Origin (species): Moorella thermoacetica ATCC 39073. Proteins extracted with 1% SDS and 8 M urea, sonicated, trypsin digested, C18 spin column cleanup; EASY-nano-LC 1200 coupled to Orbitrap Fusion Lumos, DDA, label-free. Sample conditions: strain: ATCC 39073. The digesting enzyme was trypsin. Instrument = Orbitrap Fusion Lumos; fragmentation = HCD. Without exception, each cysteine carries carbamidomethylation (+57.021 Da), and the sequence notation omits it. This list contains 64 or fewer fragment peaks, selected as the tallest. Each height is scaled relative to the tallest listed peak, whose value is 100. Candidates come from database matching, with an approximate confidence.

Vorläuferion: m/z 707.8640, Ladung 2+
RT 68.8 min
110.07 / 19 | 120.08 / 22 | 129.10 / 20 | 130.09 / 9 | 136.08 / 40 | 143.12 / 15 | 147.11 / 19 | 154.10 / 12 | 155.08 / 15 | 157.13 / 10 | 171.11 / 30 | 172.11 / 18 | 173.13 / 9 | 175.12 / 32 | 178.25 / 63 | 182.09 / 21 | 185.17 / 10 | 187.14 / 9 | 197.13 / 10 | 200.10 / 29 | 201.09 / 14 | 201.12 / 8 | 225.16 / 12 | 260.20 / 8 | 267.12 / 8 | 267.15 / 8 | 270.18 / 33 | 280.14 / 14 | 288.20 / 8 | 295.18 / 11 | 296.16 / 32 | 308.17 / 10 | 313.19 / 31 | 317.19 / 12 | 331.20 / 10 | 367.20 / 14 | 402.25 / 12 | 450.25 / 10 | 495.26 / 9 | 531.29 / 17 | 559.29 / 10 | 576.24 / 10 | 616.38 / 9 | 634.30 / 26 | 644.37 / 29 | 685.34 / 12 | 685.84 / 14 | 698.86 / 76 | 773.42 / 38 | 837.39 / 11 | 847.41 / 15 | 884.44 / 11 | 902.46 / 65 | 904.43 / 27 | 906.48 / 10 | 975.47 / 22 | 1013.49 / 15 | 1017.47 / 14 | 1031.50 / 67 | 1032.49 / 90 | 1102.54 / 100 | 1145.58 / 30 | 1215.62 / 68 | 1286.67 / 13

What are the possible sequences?
QALAEEELENLR
Probability correct: 99%
Could also be: nothing close

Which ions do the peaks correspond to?
  1102.54 y9
  698.86 precursor-H2O++
  1215.62 y10
  1031.50 y8
  902.46 y7
  773.42 y6
  296.16 b3-NH3
  175.12 y1
  313.19 b3
  644.37 y5
  200.10 b2
  182.09 b2-H2O
  172.11 a2
  531.29 y4
  201.09 int. AE
  367.20 b4-NH3
  1286.67 y11
  402.25 y3
  295.18 b3-H2O
  884.44 b8
  495.26 b5-H2O
  288.20 y2

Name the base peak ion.
The signal at m/z 1102.54 is annotated y9: the last 9 residues (AEEELENLR), charge 1+.

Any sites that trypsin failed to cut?
No missed sites.

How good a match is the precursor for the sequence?
The calculated m/z comes out at 707.8623, for an error of +2.5 ppm.